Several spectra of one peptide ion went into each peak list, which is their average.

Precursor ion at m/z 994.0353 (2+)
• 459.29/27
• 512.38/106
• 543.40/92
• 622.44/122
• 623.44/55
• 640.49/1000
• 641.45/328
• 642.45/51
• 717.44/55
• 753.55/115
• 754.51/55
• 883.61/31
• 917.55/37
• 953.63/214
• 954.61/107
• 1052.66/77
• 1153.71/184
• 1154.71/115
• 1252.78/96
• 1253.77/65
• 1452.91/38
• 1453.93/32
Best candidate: EELYSLVTVAEIPPEGLK
How sure: 99%
Chemical formula: C91H147N19O30 | Theoretical neutral mass: 1986.0561 Da | Matched intensity: 91% | Backbone bonds with an ion: 8 of 17 | Residues whose order the peaks leave open: E1-Y4, S5-L6, A10-E11, P14-K18
Peaks accounted for: 640.49 is y6, 641.45 is y6 iso1, 953.63 is y9, 1153.71 is y11, 622.44 is b5 or y6-H2O, 753.55 is y7, 1154.71 is y11 iso1, 954.61 is y9 iso1, 1252.78 is y12, 543.40 is y5, 1052.66 is y10, 1253.77 is y12 iso1, 754.51 is y7 iso1, 717.44 is b6-H2O, 1452.91 is y14, 917.55 is b8-H2O, 1453.93 is y14 iso1

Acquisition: Organism of origin: Zea mays. Fragmented using HCD. Low-resolution MS/MS; allow 0.5 m/z on fragment masses.